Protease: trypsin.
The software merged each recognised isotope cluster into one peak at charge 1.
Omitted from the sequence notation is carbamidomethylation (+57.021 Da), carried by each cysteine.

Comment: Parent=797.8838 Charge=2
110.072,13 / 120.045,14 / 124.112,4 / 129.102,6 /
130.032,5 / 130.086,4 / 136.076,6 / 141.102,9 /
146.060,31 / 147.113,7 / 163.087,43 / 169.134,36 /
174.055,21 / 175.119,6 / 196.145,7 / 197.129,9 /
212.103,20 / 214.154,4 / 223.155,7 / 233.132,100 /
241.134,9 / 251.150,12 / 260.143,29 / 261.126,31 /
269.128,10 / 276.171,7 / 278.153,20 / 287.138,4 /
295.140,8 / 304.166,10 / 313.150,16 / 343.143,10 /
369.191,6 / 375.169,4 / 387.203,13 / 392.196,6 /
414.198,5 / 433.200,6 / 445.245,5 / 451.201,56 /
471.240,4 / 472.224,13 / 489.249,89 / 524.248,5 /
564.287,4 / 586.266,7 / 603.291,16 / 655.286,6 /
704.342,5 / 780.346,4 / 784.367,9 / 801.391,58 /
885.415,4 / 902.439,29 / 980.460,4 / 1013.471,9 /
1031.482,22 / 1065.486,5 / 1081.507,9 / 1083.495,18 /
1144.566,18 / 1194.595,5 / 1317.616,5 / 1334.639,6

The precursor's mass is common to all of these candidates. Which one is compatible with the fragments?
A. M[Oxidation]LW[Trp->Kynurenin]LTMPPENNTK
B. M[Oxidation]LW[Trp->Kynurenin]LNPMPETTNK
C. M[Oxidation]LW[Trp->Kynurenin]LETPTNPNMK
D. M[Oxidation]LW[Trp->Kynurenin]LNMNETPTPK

Answer: C
b and y ions that find a matching peak: 7 for A, 7 for B, 15 for C and 7 for D.

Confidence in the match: fairly confident, 90%
Matched peaks:
129.10	y1-H2O
130.09	y1-NH3
147.11	y1
197.13	b2-CH4SO
212.10	NP internal
233.13	a2
260.14	y2-H2O
261.13	b2
276.17	LW[Trp->Kynurenin]-CO internal
278.15	y2
295.14	PTN-H2O internal
304.17	LW[Trp->Kynurenin] internal
313.15	PTN internal
343.14	PNM internal
375.17	y3-NH3
387.20	b3-CH4SO
392.20	y3
414.20	TPTN internal
451.20	b3
471.24	y4-H2O
472.22	y4-NH3
489.25	y4
524.25	PTNPN internal
564.29	b4
586.27	y5-NH3
603.29	y5
655.29	PTNPNM internal
704.34	y6
784.37	y7-NH3
801.39	y7
885.42	y8-NH3
902.44	y8
1013.47	y9-H2O
1031.48	y9
1144.57	y10
1317.62	b11
1334.64	y11